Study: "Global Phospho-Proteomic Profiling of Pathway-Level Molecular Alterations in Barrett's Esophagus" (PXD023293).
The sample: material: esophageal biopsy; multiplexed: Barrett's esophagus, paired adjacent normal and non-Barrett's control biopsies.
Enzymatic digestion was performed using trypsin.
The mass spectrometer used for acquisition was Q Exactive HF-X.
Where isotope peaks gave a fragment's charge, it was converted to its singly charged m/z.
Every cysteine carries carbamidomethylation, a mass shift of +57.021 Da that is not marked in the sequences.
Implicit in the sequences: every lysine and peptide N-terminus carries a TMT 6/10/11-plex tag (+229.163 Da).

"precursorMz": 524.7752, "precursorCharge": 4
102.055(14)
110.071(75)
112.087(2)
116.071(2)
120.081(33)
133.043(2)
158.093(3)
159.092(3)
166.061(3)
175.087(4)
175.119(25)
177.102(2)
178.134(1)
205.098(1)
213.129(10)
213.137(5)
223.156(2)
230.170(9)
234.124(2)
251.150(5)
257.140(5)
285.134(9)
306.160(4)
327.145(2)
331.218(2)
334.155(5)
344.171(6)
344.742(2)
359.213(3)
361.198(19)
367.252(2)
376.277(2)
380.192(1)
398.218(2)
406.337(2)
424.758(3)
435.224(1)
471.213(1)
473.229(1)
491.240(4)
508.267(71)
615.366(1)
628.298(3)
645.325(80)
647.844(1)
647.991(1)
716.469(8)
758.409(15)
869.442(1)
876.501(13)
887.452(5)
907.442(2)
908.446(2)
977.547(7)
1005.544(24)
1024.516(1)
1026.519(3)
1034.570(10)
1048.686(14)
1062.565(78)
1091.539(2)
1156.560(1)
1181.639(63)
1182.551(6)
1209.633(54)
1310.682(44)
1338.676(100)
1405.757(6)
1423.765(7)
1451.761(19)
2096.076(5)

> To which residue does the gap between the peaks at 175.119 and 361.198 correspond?
Difference 186.079, in line with tryptophan (W) (residue mass 186.079).

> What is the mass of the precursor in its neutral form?
From (m/z − 1.00728) × 4 we get 2095.072 Da.

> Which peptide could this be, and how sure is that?
* EKCEGFELHFWR (99%)

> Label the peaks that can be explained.
b7+ (1338.676) | y4+ (645.325) | b5+ (1062.565) | immonium H (110.071) | y3+ (508.267) | a6+ (1181.639) | b6+ (1209.633) | a7+ (1310.682) | immonium F (120.081) | y1+ (175.119) | b4+ (1005.544) | b8+ (1451.761) | y2+ (361.198) | y5+ (758.409) | immonium E (102.055) | b3+ (876.501) | a5+ (1034.570) | int HF (285.134) | tag ion (230.170) | b2+ (716.469) | a8+ (1423.765) | a4+ (977.547) | y2-NH3+ (344.171) | precursor+ (2096.076) | int HF-CO (257.140) | y6+ (887.452) | int FW (334.155) | int LH (251.150) | y3-NH3+ (491.240) | int FW-CO (306.160) | b1+ (359.213) | y4-NH3+ (628.298) | immonium W (159.092) | y1-NH3+ (158.093) | int LH-CO (223.156) | y8+ (1091.539) | int GF-CO (177.102) | immonium R-NH3 (112.087) | int LHF (398.218) | a1+ (331.218) | immonium C(cam) (133.043) | int HFW (471.213) | int ELH (380.192) | y11++ (869.442) | y6-H2O++ (435.224) | int GF (205.098)

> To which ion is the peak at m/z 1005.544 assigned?
m/z 1005.544 is labelled b4+, which refers to the first 4 residues (EKCE), charge 1+.